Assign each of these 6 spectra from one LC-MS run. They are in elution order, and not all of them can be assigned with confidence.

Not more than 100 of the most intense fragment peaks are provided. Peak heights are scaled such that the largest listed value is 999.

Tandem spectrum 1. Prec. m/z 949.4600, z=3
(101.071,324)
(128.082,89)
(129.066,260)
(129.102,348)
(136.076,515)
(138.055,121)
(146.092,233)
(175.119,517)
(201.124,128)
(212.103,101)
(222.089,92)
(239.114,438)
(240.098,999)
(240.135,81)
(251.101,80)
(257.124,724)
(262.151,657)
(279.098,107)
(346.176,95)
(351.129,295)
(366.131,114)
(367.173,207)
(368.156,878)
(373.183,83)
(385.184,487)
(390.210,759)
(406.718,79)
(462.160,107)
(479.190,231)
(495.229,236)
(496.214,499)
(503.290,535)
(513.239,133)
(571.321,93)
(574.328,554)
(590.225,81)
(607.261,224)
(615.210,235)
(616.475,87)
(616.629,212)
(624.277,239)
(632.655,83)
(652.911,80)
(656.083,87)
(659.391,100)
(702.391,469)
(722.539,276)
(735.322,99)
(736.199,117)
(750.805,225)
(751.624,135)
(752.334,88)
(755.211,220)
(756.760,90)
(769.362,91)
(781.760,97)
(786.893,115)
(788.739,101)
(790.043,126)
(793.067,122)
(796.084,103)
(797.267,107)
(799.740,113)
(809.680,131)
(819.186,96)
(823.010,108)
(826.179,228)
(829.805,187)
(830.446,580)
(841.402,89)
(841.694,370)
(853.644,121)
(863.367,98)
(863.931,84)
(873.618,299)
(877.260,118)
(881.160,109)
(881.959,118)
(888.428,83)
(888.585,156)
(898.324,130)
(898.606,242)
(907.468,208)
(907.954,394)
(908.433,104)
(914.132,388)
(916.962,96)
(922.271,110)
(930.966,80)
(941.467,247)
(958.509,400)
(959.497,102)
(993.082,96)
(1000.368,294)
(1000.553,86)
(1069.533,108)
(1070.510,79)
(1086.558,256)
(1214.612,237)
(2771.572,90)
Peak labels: imm Q 101.07 | imm Y 136.08 | y1 175.12 | b2 201.12 | y2 262.15 | b3-H2O 346.18 | internal SYD 366.13 | y3-NH3 373.18 | internal QQQ 385.18 | y3 390.21 | y7-H2O++ 406.72 | y4 503.29 | internal QQQQ 513.24 | y5 574.33 | b5 607.26 | y6 702.39 | b6 735.32 | y7 830.45 | y14++ 863.93 | y8-NH3 941.47 | y8 958.51 | y9-NH3 1069.53 | y9 1086.56 | y10 1214.61
Best match: LSYDQQQQQQQQQQQQQQALQSR via the M+1 peak
Probability correct: 90%

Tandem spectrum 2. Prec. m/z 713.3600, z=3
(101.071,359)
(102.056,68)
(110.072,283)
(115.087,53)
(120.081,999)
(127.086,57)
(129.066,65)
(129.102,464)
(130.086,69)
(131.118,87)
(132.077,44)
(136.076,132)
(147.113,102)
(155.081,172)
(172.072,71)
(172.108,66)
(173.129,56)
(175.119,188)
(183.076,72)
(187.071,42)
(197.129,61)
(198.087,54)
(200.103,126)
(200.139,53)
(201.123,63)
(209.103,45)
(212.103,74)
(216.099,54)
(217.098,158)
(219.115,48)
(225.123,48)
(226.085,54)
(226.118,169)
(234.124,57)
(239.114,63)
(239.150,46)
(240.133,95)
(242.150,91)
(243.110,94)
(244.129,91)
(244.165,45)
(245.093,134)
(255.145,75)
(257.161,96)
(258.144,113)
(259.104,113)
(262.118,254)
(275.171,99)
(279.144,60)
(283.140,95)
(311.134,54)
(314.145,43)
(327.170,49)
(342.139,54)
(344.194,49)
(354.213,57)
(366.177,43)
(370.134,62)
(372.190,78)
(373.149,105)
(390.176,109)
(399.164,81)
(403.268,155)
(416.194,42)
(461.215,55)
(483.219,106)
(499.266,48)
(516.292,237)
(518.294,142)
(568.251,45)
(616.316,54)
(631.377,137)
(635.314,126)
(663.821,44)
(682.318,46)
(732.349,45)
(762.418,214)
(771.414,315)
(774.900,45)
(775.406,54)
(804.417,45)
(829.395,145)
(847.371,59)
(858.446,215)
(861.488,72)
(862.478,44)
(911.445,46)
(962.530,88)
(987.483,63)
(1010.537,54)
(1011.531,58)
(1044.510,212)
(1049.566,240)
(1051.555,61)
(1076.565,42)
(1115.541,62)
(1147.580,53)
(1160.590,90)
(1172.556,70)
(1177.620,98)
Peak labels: imm Q 101.07 | imm F 120.08 | y1-H2O 129.10 | y1-NH3 130.09 | y1 147.11 | a2 234.12 | b2-NH3 245.09 | y2-H2O 257.16 | y2-NH3 258.14 | internal SGN 259.10 | b2 262.12 | y2 275.17 | internal NQA 314.15 | internal DKQ 372.19 | b3-NH3 373.15 | b3 390.18 | y3 403.27 | b4 461.22 | y4 518.29 | y5 631.38 | y6 762.42 | y14++ 774.90 | y14++ M+1 775.41 | b8 847.37 | y7 861.49 | y8 962.53 | b18-NH3++ 987.48 | y9 1049.57 | y10-NH3 1160.59 | y10 1177.62
Best match: FNQAQSGNIQSTVMLDKQK via the M+1 peak
Probability correct: 70%
Also possible: FNQAQSGN[Deamidated]IQSTVMLDKQK (10%); FNQAQ[Deamidated]SGNIQSTVMLDKQK (5%)

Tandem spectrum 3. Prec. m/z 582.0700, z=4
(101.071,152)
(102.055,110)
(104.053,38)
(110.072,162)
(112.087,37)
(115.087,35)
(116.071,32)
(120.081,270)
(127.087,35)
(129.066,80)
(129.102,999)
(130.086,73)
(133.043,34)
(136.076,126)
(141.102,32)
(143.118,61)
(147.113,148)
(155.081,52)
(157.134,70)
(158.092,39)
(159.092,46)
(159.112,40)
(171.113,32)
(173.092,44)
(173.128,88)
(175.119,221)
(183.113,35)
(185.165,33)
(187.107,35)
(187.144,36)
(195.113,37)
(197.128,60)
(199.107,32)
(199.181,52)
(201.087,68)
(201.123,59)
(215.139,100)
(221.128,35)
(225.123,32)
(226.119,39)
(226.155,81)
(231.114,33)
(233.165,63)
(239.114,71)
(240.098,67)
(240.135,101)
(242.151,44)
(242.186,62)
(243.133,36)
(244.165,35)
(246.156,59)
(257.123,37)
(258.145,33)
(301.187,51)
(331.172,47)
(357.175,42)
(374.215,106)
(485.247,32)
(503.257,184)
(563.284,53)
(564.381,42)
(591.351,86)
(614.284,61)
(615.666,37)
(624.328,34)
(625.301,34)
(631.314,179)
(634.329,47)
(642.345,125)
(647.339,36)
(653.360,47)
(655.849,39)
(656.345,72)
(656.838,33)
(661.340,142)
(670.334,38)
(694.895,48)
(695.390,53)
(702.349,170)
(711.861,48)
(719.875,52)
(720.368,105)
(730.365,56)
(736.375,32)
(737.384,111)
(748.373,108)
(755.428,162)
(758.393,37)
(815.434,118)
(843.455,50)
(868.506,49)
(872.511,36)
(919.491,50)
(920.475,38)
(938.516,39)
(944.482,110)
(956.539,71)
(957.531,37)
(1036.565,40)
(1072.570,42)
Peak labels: imm Q 101.07 | imm E 102.06 | imm R-NH3 112.09 | y1-NH3 158.09 | y1 175.12 | b2 242.19 | y2 246.16 | y3 374.22 | y4-H2O 485.25 | y4 503.26 | y5-NH3 614.28 | b6-H2O 624.33 | y5 631.31 | b6 642.35 | y11-H2O++ 655.85 | y11-H2O++ M+1 656.35 | y6 702.35 | y12-H2O++ 719.88 | y12-NH3++ 720.37 | b7 755.43 | y7 815.43 | b8 868.51 | y8 944.48 | y9 1072.57
Best match: LKAEAELLQQQKELAQEQAR via the M+1 peak
Probability correct: 90%

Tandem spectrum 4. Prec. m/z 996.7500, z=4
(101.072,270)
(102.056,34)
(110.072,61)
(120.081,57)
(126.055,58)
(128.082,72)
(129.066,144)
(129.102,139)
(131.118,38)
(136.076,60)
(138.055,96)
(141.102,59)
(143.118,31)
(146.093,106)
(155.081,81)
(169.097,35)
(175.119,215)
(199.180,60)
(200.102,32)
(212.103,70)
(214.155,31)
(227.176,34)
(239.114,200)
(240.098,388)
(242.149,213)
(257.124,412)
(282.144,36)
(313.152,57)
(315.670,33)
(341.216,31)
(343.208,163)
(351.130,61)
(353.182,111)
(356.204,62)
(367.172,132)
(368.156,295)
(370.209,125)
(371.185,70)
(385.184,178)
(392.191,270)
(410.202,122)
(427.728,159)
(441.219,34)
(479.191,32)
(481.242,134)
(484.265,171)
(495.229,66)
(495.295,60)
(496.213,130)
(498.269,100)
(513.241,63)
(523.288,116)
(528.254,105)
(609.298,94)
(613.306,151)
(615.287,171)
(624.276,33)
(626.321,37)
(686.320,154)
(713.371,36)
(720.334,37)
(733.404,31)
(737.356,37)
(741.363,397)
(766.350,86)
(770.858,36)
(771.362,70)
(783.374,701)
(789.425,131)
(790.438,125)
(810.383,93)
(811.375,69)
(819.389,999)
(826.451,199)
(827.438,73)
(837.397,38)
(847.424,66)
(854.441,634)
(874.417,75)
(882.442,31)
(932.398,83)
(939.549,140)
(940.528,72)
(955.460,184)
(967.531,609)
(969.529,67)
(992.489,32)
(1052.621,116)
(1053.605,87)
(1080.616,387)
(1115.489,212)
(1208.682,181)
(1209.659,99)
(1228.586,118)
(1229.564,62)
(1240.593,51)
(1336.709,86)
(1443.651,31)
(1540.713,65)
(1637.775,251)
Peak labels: imm Q 101.07 | imm E 102.06 | imm H 110.07 | internal AP-CO 141.10 | internal AP 169.10 | y1 175.12 | internal LL-CO 199.18 | internal AQ 200.10 | internal QL-CO 214.16 | internal LL 227.18 | internal QL 242.15 | internal QQ 257.12 | internal PPS 282.14 | internal PSQ 313.15 | b3 356.20 | internal QLQ 370.21 | b6++ 371.19 | internal QQQ 385.18 | y7++ 392.19 | y11+++ 410.20 | b7++ 427.73 | y3 441.22 | b4 484.27 | internal QLQQ 498.27 | internal QQQQ 513.24 | internal PPSQL 523.29 | y4 528.25 | b5 613.31 | y5 615.29 | y6 686.32 | a6 713.37 | b12++ 733.40 | b6 741.36 | y7-NH3 766.35 | y14++ 770.86 | y7 783.37 | y15-H2O++ 810.38 | y15++ 819.39 | a7 826.45 | b7 854.44 | y16-H2O++ 874.42 | y9 955.46 | b8 967.53 | precursor-NH3++++ 992.49 | a9 1052.62 | b9 1080.62 | y10 1115.49 | b10 1209.66 | y11 1228.59 | y13 1443.65 | y14 1540.71 | y15 1637.78
Best match: RAQQEQLLLQ[Deamidated]KQLQQQQQQPPSQLC[Carbamidomethyl]TAPASSHER
Probability correct: 30%
Also possible: RAQQEQLLLQKQ[Deamidated]LQQQQQQPPSQLC[Carbamidomethyl]TAPASSHER (20%); RAQQEQLLLQKQLQQQQQQPPSQLC[Carbamidomethyl]TAPASSHER via the M+1 peak (5%); RAQQEQLLLQKQLQ[Deamidated]QQQQQPPSQLC[Carbamidomethyl]TAPASSHER (5%)

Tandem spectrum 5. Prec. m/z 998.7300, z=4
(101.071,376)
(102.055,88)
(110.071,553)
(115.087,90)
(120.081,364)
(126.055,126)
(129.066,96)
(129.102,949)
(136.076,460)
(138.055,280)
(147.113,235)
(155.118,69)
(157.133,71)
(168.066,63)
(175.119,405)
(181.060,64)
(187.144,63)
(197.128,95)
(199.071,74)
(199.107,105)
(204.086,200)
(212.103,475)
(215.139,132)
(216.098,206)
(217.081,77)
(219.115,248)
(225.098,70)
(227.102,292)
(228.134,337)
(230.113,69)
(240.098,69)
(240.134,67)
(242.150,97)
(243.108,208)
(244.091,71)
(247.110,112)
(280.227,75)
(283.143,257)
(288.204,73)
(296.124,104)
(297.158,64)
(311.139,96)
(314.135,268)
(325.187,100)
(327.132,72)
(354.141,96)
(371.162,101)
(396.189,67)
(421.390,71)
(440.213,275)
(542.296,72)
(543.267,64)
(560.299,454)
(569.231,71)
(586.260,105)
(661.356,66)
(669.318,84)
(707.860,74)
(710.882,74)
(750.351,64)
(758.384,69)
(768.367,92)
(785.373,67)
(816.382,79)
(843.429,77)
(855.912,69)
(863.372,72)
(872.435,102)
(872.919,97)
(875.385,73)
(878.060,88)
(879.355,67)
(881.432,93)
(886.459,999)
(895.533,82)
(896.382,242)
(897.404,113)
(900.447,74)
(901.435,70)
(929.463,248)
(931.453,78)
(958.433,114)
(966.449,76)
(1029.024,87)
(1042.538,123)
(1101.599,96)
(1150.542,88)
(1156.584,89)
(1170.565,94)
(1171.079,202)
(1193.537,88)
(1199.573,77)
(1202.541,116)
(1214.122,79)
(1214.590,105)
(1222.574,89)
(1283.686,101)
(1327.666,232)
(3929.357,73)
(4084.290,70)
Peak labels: imm Q 101.07 | imm E 102.06 | imm F 120.08 | y1-H2O 129.10 | imm Y 136.08 | y1 147.11 | a2 283.14 | internal PES-H2O 296.12 | b2 311.14 | internal PES 314.14 | internal PNL 325.19 | internal PNLD 440.21 | y5-H2O 542.30 | y5-NH3 543.27 | y5 560.30 | y6 661.36 | internal PNLDTQ 669.32 | y13++ 707.86 | y16++ 872.92 | b7-NH3 879.36 | y8 886.46 | b7 896.38 | y17++ 929.46 | y10 1101.60 | y22++ 1171.08 | b10-H2O 1202.54 | y23++ 1214.59 | y12 1327.67
Best match: FYSQQNQPNLDTQSGPESLLN[Deamidated]SQSPESKPQTPSQTK
Probability correct: 50%
Also possible: FYSQQNQPNLDTQSGPESLLNSQ[Deamidated]SPESKPQTPSQTK (35%)

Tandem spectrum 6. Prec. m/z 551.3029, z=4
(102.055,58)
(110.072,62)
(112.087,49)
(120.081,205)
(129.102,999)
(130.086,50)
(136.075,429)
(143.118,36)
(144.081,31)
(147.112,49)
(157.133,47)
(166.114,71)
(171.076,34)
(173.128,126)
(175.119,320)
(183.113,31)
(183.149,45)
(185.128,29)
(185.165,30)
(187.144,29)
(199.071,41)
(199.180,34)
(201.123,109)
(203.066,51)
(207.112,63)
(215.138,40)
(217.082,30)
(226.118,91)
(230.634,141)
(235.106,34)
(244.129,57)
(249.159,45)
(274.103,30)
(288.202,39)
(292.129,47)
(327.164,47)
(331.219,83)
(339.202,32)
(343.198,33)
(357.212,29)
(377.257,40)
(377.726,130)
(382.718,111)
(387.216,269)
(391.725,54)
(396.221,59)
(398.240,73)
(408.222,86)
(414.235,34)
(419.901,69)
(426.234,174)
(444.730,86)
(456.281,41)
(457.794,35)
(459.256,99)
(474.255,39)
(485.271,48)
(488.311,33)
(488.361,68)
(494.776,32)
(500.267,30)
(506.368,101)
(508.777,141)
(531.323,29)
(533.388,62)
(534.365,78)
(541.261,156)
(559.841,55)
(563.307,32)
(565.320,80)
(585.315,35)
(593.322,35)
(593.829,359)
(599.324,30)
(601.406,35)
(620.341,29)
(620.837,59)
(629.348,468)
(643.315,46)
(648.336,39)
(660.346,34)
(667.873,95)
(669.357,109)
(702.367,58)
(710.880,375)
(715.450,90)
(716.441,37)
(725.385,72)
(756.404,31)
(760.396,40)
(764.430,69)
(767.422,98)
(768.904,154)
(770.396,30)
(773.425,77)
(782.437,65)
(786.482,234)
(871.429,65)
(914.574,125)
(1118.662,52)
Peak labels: imm E 102.06 | imm R-NH3 112.09 | imm Y 136.08 | internal LA-CO 157.13 | y2++ 166.11 | a2 171.08 | y1 175.12 | internal LA 185.13 | b2 199.07 | internal YA-CO 207.11 | y3++ 230.63 | internal YA 235.11 | internal DK 244.13 | internal YAG 292.13 | b3 327.16 | y2 331.22 | internal KVD 343.20 | internal DKL 357.21 | b7-H2O++ 382.72 | y6++ 387.22 | b7++ 391.73 | b11+++ 396.22 | a4 398.24 | b4-H2O 408.22 | internal GLKD 414.24 | y11+++ 419.90 | b4 426.23 | y7++ 444.73 | internal VDKL 456.28 | y12+++ 474.26 | b9++ 508.78 | b5 541.26 | y9++ 565.32 | b11-NH3++ 585.32 | b11++ 593.83 | y11-H2O++ 620.34 | y11-NH3++ 620.84 | y11++ 629.35 | y5-NH3 643.32 | y5 660.35 | b6 669.36 | y12-NH3++ 702.37 | y12++ 710.88 | y6-NH3 756.40 | b7-H2O 764.43 | y13++ 767.42 | y6 773.43 | b7 782.44 | y7-NH3 871.43
Best match: [Gln->pyro-Glu]-QSKVDKLYAGLKDLAEERR
Probability correct: 99%
Looks chimeric with: ISDSEGFKANLSLLR (3+, m/z 550.63): b2 201.12 | y2 288.20 | y5 601.41 | y6 715.45 | y7 786.48 | y8 914.57 | y10 1118.66

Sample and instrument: Biological source: Homo sapiens. Sample conditions: material: peripheral blood mononuclear cells; treatment: inflammatory stimulation; extract: nuclear proteins; method: Q Exactive LC-MS/MS. The digest was prepared with trypsin. Fragmentation = HCD.